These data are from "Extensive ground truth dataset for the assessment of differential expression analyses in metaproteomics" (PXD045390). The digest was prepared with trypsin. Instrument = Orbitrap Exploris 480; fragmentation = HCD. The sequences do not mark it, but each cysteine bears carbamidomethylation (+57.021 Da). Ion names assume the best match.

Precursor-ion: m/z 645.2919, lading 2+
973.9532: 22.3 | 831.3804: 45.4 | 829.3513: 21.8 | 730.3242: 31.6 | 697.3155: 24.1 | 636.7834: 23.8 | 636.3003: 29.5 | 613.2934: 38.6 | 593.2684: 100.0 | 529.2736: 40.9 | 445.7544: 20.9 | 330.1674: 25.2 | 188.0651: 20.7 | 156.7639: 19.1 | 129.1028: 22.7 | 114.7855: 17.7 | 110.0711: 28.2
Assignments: 593.27: y5, 831.38: y7, 529.27: y5-CH4SO, 613.29: prec-CH4SO 2+, 730.32: y6, 636.30: prec-H2O 2+, 110.07: H immonium, 330.17: b3, 697.32: b6, 636.78: prec-NH3 2+
Proposed sequence: ESIETHPM[+15.9949]SSR (confidence 0.90)
PTMs: oxidation on M8
Calculated mass: 1288.5718 Da
Precursor mass error: -2.0 ppm
Intensity explained: 73%
Bond coverage: 4 of 10
Organism: Rhizobium johnstonii
Observed mass: 1288.569 Da
Order taken from the database: E1-I3, P7-R11